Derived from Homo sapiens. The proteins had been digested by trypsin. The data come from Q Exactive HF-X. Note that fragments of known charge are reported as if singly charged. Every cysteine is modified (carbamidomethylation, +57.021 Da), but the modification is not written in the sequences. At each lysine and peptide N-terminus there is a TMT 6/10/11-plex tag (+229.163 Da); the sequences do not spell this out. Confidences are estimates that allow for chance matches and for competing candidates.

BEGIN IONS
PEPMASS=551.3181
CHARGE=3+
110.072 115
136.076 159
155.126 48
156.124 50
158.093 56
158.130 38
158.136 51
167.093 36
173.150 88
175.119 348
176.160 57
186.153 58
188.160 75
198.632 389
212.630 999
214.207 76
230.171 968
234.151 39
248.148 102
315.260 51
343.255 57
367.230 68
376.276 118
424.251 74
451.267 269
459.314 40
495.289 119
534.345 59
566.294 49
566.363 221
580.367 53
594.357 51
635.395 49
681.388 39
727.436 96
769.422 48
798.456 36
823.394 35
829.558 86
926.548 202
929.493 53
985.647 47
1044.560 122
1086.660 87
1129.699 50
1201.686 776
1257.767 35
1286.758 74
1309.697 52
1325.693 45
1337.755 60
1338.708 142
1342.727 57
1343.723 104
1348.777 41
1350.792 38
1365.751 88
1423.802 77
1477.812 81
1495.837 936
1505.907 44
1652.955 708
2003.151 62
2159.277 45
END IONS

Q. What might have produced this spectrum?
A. IKEQEDYIR
Estimated probability: 98%

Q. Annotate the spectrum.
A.
ion	m/z
Y immonium	136.076
y1-NH3	158.093
y1	175.119
whole tag	230.171
a1	315.260
b1	343.255
y3	451.267
y4	566.294
y6	823.394
b3	829.558
b5	1086.660
b6	1201.686
y8	1309.697

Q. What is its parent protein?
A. Centrosomal protein of 170 kDa (CEP170, Q5SW79), residues 1285 to 1293; number of other genes with the same peptide: 1.

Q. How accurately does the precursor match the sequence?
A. -1.3 ppm, based on a calculated m/z of 551.3188.